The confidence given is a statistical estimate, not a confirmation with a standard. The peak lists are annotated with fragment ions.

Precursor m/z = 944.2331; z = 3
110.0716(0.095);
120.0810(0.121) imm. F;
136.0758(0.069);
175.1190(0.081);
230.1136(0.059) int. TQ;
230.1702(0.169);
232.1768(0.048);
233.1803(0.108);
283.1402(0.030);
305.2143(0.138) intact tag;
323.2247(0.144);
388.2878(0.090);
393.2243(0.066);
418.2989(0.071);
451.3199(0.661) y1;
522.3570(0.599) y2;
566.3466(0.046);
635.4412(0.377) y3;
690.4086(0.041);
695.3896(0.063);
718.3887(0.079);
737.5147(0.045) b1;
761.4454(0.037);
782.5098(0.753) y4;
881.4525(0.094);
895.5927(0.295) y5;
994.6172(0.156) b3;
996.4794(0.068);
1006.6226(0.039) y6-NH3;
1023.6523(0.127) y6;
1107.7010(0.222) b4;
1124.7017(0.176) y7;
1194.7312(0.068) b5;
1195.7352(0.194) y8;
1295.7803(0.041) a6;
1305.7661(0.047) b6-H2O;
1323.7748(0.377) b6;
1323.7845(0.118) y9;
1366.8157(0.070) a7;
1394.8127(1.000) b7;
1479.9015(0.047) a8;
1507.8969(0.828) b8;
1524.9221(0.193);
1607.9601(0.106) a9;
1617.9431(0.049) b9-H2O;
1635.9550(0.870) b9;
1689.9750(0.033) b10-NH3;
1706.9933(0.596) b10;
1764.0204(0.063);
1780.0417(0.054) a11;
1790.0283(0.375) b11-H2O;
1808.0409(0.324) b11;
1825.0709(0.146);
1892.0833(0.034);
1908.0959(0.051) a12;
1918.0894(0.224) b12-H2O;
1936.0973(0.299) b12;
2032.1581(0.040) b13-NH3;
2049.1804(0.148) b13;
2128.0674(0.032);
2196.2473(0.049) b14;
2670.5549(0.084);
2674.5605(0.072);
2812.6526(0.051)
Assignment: [TMTpro]-K[TMTpro]EQISEALQATQIFLAK[TMTpro]
Certainty: 99%
Modifications: a TMTpro tag on the N-terminus, a TMTpro tag on K1 and a TMTpro tag on K17
Monoisotopic mass: 2829.6786 Da
Precursor error: -0.4 ppm
Matched intensity: 82%
Bonds covered: 15 of 16
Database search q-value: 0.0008
From protein: Dystonin (DST, A0A9F5N2J8)
Organism: Python bivittatus

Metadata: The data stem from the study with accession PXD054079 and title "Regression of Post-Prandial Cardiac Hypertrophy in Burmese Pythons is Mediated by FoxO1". Species of origin: Python bivittatus. Recorded for this sample: material: heart ventricle tissue; mixed: pooled feeding timepoints (TMT multiplex). Protein digestion was performed with trypsin. Mass spectrometer: Q Exactive HF-X. The software merged each recognised isotope cluster into one peak at charge 1.